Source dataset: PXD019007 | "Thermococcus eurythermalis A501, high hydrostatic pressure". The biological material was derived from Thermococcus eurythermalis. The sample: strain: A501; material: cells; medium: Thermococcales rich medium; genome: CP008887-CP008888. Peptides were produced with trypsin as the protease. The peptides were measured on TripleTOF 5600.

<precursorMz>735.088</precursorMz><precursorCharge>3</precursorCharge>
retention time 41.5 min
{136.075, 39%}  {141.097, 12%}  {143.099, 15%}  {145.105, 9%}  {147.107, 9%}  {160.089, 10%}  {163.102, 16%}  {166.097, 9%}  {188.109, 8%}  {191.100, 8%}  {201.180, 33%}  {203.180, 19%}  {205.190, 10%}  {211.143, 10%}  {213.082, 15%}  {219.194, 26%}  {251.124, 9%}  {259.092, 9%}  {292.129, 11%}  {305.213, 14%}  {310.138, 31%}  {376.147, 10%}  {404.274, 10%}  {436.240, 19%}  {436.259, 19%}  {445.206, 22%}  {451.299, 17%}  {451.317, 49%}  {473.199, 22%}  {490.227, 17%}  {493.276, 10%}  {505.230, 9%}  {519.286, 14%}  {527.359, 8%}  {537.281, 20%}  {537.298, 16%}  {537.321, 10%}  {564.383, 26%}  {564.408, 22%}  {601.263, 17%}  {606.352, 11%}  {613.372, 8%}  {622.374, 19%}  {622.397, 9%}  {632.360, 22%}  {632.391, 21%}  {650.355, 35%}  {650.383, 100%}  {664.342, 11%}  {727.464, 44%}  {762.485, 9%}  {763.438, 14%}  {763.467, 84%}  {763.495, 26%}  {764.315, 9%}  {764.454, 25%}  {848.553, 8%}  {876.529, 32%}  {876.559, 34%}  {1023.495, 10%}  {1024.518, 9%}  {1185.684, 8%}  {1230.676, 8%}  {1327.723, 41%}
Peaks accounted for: 136.075 (immonium Y), 305.213 (cleaved tag), 310.138 (int. PPD), 376.147 (int. PDY), 436.259 (b1), 451.317 (y1), 473.199 (int. PPDY), 519.286 (b2-H2O), 537.298 (b2), 564.408 (y2), 601.263 (int. PPDYQ), 622.397 (a3), 650.383 (b3), 727.464 (y3), 763.467 (b4), 848.553 (a5), 876.559 (b5), 1185.684 (b8), 1230.676 (y7), 1327.723 (y8)
Ranked matches:
#1 (itraq8)-MTLLLPPDYQYIK(itraq8), probability 99%
Mods: an iTRAQ 8-plex tag on the N-terminus and an iTRAQ 8-plex tag on K13; Elemental formula: C90[13C]14H167N21[15N]2O26S; Calculated monoisotopic mass: 2202.2584 Da; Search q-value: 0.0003; From protein: DUF4157 domain-containing protein (TEU_01145, A0A097QRG6); Position in protein: 90-102; Protein's organism: Thermococcus eurythermalis